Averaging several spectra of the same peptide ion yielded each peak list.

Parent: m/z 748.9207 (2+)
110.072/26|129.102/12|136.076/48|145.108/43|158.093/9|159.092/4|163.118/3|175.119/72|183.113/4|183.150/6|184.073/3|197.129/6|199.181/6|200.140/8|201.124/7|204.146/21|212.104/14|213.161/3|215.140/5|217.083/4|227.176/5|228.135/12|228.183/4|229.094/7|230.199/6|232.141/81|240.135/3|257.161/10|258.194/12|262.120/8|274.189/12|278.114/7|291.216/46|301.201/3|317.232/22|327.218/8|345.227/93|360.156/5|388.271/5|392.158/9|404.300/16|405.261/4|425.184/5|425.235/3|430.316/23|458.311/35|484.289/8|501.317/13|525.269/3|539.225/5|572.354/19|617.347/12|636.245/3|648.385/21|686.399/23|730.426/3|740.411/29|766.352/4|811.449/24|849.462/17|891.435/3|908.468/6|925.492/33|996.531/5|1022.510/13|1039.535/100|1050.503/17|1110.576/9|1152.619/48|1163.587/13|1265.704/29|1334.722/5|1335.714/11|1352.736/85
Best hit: [+144.1021]-SLINNYFNIVR
Match probability: 99%
Modifications: an iTRAQ 4-plex tag on the N-terminus; Formula: C66[13C]3H109N18[15N]O18; Backbone bonds with an ion: 10 of 10; Residues the ladder does not order: none
Interpreted peaks: 136.076: imm(Y), 145.108: whole tag, 158.093: y1-NH3, 175.119: y1, 199.181: int LI-CO, 200.140: int IN-CO, 204.146: a1, 213.161: int IV, 227.176: int LI, 228.135: int IN, 229.094: int NN, 232.141: b1, 257.161: y2-NH3, 262.120: int FN, 274.189: y2, 278.114: int NY, 317.232: a2, 327.218: b2-H2O, 345.227: b2, 392.158: int NNY, 425.184: int NYF, 430.316: a3, 458.311: b3, 484.289: y4-NH3, 501.317: y4, 539.225: int NNYF, 572.354: b4, 648.385: y5, 686.399: b5, 740.411: prec-NH3++, 811.449: y6, 849.462: b6, 908.468: y7-NH3, 925.492: y7, 996.531: b7, 1022.510: y8-NH3, 1039.535: y8, 1110.576: b8, 1152.619: y9, 1265.704: y10

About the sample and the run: Sample species: Plasmodium falciparum. Fragmentation was done with HCD.